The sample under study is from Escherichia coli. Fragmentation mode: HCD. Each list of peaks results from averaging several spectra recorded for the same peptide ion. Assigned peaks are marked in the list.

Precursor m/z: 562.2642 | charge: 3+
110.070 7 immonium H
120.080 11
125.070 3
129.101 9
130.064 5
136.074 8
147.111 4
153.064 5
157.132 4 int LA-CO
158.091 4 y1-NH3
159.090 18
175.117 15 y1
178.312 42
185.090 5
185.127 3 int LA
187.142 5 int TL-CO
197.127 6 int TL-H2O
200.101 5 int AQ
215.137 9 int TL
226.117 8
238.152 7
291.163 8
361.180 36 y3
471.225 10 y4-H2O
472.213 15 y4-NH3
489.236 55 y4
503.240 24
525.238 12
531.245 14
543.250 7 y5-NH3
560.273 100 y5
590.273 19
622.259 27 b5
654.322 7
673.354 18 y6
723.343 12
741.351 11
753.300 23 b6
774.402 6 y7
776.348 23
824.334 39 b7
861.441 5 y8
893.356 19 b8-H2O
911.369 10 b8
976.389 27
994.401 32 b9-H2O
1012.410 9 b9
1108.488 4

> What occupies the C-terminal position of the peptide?
It is arginine (R).

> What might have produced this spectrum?
E(-18.01)MLEHMASTLAQGER (prob. 0.99)

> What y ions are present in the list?
y1, y3, y4, y5, y6, y7 and y8.

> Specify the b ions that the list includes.
b5, b6, b7, b8 and b9.

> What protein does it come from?
Integration host factor subunit beta (ihfB, P0A6Y1), residues 28 to 42.

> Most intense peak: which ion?
Ion y5 is the peak at m/z 560.273: the last 5 residues (AQGER), charge 1+.